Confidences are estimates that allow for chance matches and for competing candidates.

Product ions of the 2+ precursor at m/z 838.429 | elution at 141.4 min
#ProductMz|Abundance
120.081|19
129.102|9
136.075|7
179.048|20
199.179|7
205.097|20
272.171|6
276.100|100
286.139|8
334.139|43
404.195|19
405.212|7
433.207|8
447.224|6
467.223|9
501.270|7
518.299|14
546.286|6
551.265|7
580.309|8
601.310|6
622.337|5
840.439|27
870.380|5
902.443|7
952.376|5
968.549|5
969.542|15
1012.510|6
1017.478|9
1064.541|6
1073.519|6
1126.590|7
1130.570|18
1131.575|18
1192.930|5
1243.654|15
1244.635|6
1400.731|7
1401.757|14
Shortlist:
1. FGEVLIDTHLFKPC[Carbamidomethyl] (confidence 99%)
PTMs: carbamidomethylation on C14 | Calculated mass: 1674.8440 Da | Matched intensity: 69% | Backbone bonds with an ion: 11 of 13 | Taxon: Homo sapiens | Observed mass: 1674.843 Da
Ion assignments: y2 276.10; b3 334.14; b2 205.10; y1 179.05; y3 404.20; Imm-F 120.08; y9 isotope 1131.58; y9 1130.57; y10 1243.65; a5 518.30; y8 1017.48; internal-IDTH 467.22; b4 433.21; internal-GEV 286.14; y4 551.27; y7 902.44; a4 405.21; b9 1012.51; b5 546.29; y10(2+) 622.34

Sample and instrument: Organism(s): Homo sapiens. Recorded for this sample: strain: K562; treatment: none (nuclear proteome); extract: nuclear extract, FASP digest; method: label-free, SAX fractionation; fraction: SAX pH 4. MS2 fragmentation method: HCD.